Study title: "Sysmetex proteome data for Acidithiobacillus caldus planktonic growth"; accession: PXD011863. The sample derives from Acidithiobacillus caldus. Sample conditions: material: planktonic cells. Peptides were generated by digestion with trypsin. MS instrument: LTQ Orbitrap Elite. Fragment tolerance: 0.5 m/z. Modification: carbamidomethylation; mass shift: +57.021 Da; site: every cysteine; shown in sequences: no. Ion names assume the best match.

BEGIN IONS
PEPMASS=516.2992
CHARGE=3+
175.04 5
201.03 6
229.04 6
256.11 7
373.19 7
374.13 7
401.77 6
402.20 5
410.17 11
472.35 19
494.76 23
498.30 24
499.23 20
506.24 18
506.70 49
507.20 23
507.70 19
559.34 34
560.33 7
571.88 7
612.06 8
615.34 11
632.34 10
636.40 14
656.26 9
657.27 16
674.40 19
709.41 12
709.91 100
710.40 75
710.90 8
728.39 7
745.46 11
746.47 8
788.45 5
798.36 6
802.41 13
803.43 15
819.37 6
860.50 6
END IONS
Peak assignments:
  175.04 y(3) 2+ +TTK
  559.34 y(5) +PI
  674.40 y(6) +D
  802.41 y(7) +K
  401.77 y(7) 2+
  571.88 y(11) 2+
  636.40 y(12) 2+ +E
  709.91 y(13) 2+ +F
  632.34 b(6)
  745.46 b(7) +I
  373.19 b(7) 2+
  494.76 b(9) 2+ +KD
  657.27 y(6)-NH3
  615.34 b(6)-NH3
  728.39 b(7)-NH3
  560.33 y(5) iso1
Best match: KFEAGVIKDPITTK
Confidence: confident, 99%
Could also be: n/a
Calculated mass: 1545.8766 Da
Precursor error: -0.6 ppm
Intensity explained: 44%
Bond coverage: 8 of 13
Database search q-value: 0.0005
Organism: Acidithiobacillus caldus